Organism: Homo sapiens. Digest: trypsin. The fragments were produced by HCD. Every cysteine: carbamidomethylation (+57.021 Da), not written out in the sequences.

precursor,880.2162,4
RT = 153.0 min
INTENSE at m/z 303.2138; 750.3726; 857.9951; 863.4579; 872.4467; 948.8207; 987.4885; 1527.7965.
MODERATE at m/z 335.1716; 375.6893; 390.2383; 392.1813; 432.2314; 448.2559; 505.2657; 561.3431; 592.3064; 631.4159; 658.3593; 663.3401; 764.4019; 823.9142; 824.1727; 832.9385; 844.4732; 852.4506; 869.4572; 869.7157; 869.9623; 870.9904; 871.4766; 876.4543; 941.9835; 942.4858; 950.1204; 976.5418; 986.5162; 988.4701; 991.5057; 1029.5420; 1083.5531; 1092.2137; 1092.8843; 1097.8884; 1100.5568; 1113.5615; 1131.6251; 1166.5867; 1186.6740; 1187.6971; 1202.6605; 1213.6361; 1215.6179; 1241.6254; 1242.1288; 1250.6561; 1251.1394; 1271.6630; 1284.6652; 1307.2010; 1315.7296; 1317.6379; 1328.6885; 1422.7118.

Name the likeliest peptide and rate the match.
1. (+43.01)-ILYKLPGHAGSINEVAFHPDEPIIISASSDKR	very likely, 95%

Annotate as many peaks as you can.
  303.2138 y2
  375.6893 y7++
  432.2314 y8++
  505.2657 y4
  561.3431 b4
  592.3064 y5
  658.3593 y12++
  663.3401 y6
  750.3726 y7
  764.4019 y14++
  823.9142 y15-H2O++
  832.9385 y15++
  863.4579 y8
  941.9835 y17++
  942.4858 y17++ 13C
  948.8207 y27+++
  976.5418 y9
  986.5162 y28+++
  991.5057 y18++
  1083.5531 y30+++
  1166.5867 b21++
  1186.6740 y11
  1241.6254 y23++
  1242.1288 y23++ 13C
  1271.6630 b23++
  1315.7296 y12
  1422.7118 y27++
  1527.7965 y14

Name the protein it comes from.
U5 small nuclear ribonucleoprotein 40 kDa protein (SNRNP40, Q96DI7), residues 319 to 350.

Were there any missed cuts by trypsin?
2: after K4 and K31.